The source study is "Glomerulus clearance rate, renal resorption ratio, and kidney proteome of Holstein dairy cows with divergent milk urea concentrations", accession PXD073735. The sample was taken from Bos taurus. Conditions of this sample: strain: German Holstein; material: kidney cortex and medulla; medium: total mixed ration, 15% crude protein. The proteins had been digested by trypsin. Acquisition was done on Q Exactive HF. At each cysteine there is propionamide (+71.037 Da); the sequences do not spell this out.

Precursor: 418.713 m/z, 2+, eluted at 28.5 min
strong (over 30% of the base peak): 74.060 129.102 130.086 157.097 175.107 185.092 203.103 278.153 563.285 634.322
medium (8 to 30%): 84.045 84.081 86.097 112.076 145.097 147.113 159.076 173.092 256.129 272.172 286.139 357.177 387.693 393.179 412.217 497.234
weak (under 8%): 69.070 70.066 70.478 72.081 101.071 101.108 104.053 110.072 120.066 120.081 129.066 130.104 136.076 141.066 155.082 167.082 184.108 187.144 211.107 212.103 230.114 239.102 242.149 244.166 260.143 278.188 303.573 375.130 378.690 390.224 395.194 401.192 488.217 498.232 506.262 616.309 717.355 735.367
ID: TTAGLDMK
Posterior probability: 0.99
Mods: none
Elemental formula: C34H61N9O13S
Monoisotopic mass: 835.4110 Da
Explained intensity: 78%
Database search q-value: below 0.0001
Species: Bos taurus
Marked peaks: 74.06 is a1 | 84.08 is Imm-K-NH3 | 86.10 is Imm-L/I | 101.07 is internal-AG-CO | 101.11 is Imm-K | 104.05 is Imm-M | 129.07 is internal-AG | 129.10 is y1-H2O | 130.09 is y1-NH3 | 130.10 is y1-H2O isotope | 145.10 is internal-TA-CO | 147.11 is y1 | 155.08 is internal-TA-H2O | 173.09 is internal-TA | 175.11 is a2 | 185.09 is b2-H2O | 203.10 is b2 | 212.10 is internal-TAG-H2O | 230.11 is internal-TAG | 242.15 is internal-AGL | 256.13 is b3-H2O | 260.14 is y2-H2O | 278.15 is y2 | 286.14 is internal-GLD | 357.18 is internal-AGLD | 393.18 is y3 | 506.26 is y4 | 563.29 is y5 | 616.31 is y6-H2O | 634.32 is y6 | 717.36 is y7-H2O | 735.37 is y7